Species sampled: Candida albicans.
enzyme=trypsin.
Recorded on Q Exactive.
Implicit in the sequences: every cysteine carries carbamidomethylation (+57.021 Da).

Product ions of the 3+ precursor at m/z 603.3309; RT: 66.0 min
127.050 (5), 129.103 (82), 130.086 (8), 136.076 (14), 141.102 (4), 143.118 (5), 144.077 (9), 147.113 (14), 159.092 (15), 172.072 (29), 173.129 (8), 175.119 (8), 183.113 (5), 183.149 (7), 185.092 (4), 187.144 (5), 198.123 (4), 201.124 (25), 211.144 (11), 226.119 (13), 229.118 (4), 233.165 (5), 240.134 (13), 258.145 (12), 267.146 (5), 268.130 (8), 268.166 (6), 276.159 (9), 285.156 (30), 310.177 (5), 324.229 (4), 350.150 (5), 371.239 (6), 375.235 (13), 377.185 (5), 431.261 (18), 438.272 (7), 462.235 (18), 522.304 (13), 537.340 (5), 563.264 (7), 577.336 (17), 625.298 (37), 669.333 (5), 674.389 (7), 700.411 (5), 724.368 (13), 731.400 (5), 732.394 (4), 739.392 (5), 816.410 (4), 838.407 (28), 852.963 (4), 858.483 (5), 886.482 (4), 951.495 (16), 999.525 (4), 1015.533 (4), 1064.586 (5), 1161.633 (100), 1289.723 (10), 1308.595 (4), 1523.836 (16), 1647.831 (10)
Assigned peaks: {"147.11": "y1", "276.16": "y2", "462.24": "y3", "625.30": "y4", "724.37": "y5", "838.41": "y6", "951.50": "y7", "1064.59": "y8", "1161.63": "y9", "1289.72": "y10", "1523.84": "y12", "172.07": "b2", "285.16": "b3", "129.10": "y1-18", "130.09": "y1-17", "258.15": "y2-18", "267.15": "b3-18", "268.13": "b3-17", "144.08": "a2", "183.15": "int PL-28", "211.14": "int PL", "324.23": "int PLI", "350.15": "int YW", "377.19": "int NVY", "438.27": "int PLIN", "537.34": "int PLINV", "563.26": "int NVYW", "136.08": "immonium Y", "159.09": "immonium W"}
Plausible peptides:
1. NGLFSKPLINVYWEK, near certain
PTMs: none
Monoisotopic mass: 1806.9669 Da
Error: +2.2 ppm
Matched intensity: 67%
Backbone bonds with an ion: 12 of 14
Protein's organism: Candida albicans